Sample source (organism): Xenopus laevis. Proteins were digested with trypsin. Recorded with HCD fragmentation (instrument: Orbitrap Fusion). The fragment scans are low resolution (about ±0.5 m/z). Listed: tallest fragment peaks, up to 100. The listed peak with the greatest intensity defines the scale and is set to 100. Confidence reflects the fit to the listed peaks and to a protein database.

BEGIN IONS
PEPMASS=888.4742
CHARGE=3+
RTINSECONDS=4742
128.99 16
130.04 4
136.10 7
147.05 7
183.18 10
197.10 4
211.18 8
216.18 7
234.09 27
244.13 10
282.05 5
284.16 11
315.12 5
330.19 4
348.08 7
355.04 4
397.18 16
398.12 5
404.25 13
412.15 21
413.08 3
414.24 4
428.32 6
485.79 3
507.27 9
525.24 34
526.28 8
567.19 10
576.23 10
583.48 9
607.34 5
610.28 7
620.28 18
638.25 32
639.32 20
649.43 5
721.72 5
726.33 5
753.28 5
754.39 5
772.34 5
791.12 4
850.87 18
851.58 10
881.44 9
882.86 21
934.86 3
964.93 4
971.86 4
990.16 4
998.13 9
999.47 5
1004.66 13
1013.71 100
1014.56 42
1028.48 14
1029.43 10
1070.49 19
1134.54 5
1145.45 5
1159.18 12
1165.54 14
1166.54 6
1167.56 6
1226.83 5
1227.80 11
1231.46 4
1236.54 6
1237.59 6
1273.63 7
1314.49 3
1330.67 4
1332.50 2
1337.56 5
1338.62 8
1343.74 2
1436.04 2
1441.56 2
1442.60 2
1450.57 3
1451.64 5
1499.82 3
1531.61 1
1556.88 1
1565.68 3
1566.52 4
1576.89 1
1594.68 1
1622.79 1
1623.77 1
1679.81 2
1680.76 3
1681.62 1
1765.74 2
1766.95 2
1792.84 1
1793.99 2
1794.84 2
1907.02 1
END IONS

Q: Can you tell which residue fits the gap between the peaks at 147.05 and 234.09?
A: The spacing comes out at 87.04. That corresponds to serine (S), residue mass 87.03.

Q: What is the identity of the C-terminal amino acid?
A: Lysine (K).

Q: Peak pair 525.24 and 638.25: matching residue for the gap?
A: It works out to 113.01, which fits leucine or isoleucine (L/I) (residue mass 113.08).

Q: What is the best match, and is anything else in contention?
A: LPADKIPYSLDLTAHFQSVYGISK
Conf.: very high
Alternative assignments: none found

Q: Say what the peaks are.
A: 1013.71 (y18++), 525.24 (b5), 638.25 (b6), 234.09 (y2), 1070.49 (y19++ or a10), 850.87 (y23+++), 620.28 (b6-H2O), 128.99 (y1-H2O), 397.18 (b4), 1028.48 (y9), 1165.54 (y10), 1004.66 (y18-H2O++), 404.25 (y4), 1159.18 (b21++), 284.16 (y5++), 567.19 (y5), 1029.43 (y9 M+1), 183.18 (a2), 583.48 (y10++ or y16-H2O+++), 507.27 (b5-H2O), 881.44 (y8), 211.18 (b2), 526.28 (b5 M+1), 147.05 (y1), 136.10 (immonium Y), 216.18 (y2-H2O), 1236.54 (y11), 1166.54 (y10 M+1), 753.28 (y7), 398.12 (b4 M+1), 1134.54 (y20++), 999.47 (b18++), 607.34 (b11++), 282.05 (b3), 726.33 (y13++), 1337.56 (y12), 964.93 (y17++), 330.19 (y3-NH3), 1450.57 (y13), 1565.68 (y14)

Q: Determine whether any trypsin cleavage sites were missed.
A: The count is 1, after K5.